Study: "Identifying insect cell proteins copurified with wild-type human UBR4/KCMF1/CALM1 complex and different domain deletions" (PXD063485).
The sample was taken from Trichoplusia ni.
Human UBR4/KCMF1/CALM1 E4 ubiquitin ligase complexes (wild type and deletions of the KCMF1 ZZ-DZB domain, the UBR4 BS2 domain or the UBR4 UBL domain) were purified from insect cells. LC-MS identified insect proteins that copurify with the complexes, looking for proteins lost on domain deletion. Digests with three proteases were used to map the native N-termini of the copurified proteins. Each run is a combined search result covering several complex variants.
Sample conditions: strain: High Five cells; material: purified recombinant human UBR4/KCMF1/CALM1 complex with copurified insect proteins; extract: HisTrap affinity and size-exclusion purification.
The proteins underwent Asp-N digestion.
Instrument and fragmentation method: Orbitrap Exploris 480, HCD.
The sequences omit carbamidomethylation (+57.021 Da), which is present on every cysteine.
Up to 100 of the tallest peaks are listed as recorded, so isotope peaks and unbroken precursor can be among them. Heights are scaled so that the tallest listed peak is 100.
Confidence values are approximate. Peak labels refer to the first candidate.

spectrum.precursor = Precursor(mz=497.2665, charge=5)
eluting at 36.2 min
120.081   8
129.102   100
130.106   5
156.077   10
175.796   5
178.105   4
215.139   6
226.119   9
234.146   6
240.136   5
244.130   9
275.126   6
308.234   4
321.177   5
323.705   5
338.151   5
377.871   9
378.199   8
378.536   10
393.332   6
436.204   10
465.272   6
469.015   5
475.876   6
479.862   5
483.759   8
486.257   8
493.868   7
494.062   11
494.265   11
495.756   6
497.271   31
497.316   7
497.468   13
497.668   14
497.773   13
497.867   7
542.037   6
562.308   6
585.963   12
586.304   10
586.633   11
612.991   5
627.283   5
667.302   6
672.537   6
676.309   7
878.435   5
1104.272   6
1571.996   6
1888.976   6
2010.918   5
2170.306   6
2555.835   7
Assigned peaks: y2 +KS = 234.146; y3 +S = 321.177; y4 +D = 436.204; y15++ = 878.435; y15+++ = 585.963; b2 +DK = 244.130; b4 +IE = 486.257; b2-H2O = 226.119; precursor^5 = 497.271; Imm-F = 120.081; precursor^5 isotope = 497.468; precursor^5 2nd isotope = 497.668; precursor^5 3rd isotope = 497.867
Match: DKIEIKSEKFDQKTEKVDSKS, probability 90%
Mods: none
Molecular formula: C107H180N28O39
Calculated monoisotopic mass: 2481.2962 Da
Explained intensity: 27%
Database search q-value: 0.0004
From protein: Uncharacterized protein LOC113496134 (LOC113496134, A0A7E5VRY9)
Location: 862-882
Species: Trichoplusia ni
Measured neutral mass: 2481.296 Da